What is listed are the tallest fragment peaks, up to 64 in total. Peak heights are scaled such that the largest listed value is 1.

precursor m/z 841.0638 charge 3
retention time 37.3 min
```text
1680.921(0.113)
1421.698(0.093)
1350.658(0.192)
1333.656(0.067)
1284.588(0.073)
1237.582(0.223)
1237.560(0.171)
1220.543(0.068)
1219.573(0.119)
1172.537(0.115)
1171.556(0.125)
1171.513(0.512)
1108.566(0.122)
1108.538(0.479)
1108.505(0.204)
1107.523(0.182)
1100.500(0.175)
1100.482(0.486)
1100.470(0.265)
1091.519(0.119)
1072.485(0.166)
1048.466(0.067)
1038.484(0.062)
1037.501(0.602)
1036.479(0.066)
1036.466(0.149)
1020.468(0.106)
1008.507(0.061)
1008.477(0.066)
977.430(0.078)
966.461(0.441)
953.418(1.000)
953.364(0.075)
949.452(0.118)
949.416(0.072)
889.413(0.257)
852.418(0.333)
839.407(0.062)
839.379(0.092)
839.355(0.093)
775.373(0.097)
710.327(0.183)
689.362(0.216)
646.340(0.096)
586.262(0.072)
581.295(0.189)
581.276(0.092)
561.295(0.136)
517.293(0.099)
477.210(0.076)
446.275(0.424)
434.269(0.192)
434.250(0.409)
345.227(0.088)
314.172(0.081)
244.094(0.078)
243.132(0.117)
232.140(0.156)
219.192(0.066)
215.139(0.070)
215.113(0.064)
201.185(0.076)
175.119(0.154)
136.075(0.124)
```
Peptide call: (+304.21)-EM(+15.99)EENFALEAANYQDTIGR (secure)
Mods: an iTRAQ 8-plex tag on the N-terminus and oxidation on M2
Molecular formula: C100[13C]7H165N28[15N]O39S
Theoretical neutral mass: 2520.1745 Da
Precursor mass error: -2.0 ppm
Matched intensity: 73%
Bonds covered: 18 of 18
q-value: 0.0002
Protein: Vimentin (Vim, P20152)
Location: 346-364
Order not fixed by the main ion series: none
Peak labels: 953.418 b5; 1037.501 y9; 1171.513 b7; 1100.482 b6; 1108.538 y10; 966.461 y8; 446.275 y4; 434.250 b1; 852.418 y7; 1237.582 y11; 689.362 y6; 1350.658 y12; 581.295 b2; 710.327 b3; 1107.523 b7-CH4SO; 1072.485 a6; 232.140 y2; 175.119 y1; 561.295 y5; 136.075 imm. Y; 1091.519 y10-NH3; 1219.573 y11-H2O; 949.452 y8-NH3; 243.132 int. LE; 1020.468 y9-NH3; 517.293 b2-CH4SO; 775.373 b4-CH4SO; 1421.698 y13; 839.379 b4; 345.227 y3; 314.172 int. ALE; 244.094 int. EN; 477.210 int. ANYQ; 1284.588 b8; 215.139 int. TI; 1220.543 y11-NH3; 1333.656 y12-NH3; 215.113 y2-NH3

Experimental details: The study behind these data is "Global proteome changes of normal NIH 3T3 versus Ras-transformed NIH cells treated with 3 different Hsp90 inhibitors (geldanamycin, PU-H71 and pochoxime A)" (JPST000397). The biological source of the sample is Mus musculus. The sample: material: cultured fibroblast cells; time: 24 h treatment; medium: DMEM with 10% fetal bovine serum; mixed in run: normal NIH-3T3 and Ras-transformed NIH-3T3 cells treated with vehicle (DMSO), geldanamycin, PU-H71 or pochoxime A. Proteins were proteolysed with trypsin. Note that the instrument was TripleTOF 5600.